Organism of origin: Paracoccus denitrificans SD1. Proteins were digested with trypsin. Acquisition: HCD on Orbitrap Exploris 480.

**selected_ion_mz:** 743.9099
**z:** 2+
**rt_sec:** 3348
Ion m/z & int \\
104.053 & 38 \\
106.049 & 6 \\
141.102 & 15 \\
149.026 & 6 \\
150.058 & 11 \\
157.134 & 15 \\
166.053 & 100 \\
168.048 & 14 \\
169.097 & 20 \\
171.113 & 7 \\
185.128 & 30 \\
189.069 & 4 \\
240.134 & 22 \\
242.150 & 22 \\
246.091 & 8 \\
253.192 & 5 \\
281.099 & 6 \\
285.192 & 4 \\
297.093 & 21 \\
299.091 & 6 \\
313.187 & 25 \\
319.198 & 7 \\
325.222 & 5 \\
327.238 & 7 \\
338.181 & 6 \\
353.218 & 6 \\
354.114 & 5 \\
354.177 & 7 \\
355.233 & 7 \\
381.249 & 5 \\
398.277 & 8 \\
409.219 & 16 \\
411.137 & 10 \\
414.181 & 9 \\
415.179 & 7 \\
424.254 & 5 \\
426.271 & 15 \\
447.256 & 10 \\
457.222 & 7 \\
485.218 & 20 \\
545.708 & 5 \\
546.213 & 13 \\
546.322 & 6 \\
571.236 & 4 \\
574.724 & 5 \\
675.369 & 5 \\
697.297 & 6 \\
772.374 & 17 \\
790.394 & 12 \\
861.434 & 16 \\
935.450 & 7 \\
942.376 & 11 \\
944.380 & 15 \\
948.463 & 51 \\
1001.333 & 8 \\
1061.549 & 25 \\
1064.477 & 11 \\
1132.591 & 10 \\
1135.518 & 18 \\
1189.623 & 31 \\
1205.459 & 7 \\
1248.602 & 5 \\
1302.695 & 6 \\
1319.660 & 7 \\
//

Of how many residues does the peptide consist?
Number of residues: 15.

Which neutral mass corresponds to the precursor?
Using (m/z − 1.00728) × 2, the mass is 1485.805 Da.

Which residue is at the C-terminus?
Residue: lysine (K).

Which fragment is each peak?
y(3) +ATK = 319.198 | y(4) +Q = 447.256 | y(5) +V = 546.322 | y(6) +E = 675.369 | y(7) +D = 790.394 | y(8) +A = 861.434 | y(9) +S = 948.463 | y(10) +L = 1061.549 | y(11) +A = 1132.591 | y(13) +IG = 1302.695 | b(2) +LA = 185.128 | b(4) +IG = 355.233 | b(5) +A = 426.271 | y(7)-H2O = 772.374 | a(2) = 157.134 | a(4) = 327.238 | a(5) = 398.277 | internal AIG = 242.150 | internal AIGA = 313.187

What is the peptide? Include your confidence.
* LAIGALSADEVQATK - 99%

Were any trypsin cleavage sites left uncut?
None present.

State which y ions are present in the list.
y3, y4, y5, y6, y7, y8, y9, y10, y11 and y13.

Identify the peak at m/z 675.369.
m/z: 675.369 | Ion: y(6) | Description: the last 6 residues (EVQATK), charge 1+